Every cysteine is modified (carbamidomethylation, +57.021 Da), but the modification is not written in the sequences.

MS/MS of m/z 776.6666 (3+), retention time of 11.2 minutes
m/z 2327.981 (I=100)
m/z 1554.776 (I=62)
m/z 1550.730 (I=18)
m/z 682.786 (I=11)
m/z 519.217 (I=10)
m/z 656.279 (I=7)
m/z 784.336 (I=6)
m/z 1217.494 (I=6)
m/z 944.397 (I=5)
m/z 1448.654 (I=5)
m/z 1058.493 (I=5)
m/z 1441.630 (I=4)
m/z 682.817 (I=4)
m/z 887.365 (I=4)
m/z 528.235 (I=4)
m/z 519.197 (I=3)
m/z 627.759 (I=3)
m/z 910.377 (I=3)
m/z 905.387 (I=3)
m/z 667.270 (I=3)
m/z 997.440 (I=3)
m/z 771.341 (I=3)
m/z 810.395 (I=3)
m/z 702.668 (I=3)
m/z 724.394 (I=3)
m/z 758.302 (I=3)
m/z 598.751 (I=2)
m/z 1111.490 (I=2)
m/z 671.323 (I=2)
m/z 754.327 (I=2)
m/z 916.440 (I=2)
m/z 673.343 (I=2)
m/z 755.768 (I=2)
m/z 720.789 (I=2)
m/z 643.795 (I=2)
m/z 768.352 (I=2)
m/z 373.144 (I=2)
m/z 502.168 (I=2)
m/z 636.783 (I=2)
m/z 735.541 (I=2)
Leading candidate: GREPASCEGLCGGGGVGAHGDGDR
Chance of being right: 0.90
PTMs: only the fixed ones; Theoretical neutral mass: 2326.9767 Da; Error: +0.5 ppm; Matched intensity: 49%; Bonds covered: 7 of 23; Protein: Myosin light chain kinase, smooth muscle (Mylk, Q6PDN3); Protein's organism: Mus musculus
Assigned peaks: 519.217 = y5, 627.759 = y14-NH3(2+), 656.279 = y6, 784.336 = y8, 887.365 = b8, 905.387 = b19(2+), 944.397 = b9, 997.440 = y11, 1111.490 = y13, 1217.494 = b11, 1441.630 = y16, 2327.981 = parent

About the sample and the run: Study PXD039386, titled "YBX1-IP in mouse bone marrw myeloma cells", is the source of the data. Sample from Mus musculus. Cell lysis, YBX1 immunoprecipitation, SDS-PAGE, in-gel reduction (DTT), alkylation (iodoacetamide) and trypsin digestion, peptide extraction with acetonitrile/formic acid; LC-MS/MS on Q Exactive HF. Sample conditions: material: bone marrow myeloma cells; treatment: immunoprecipitation with anti-YBX1 antibody; extract: YBX1 immunoprecipitate, in-gel trypsin digest. Proteolysis was carried out with trypsin. How were the spectra acquired? On Q Exactive HF, using CID.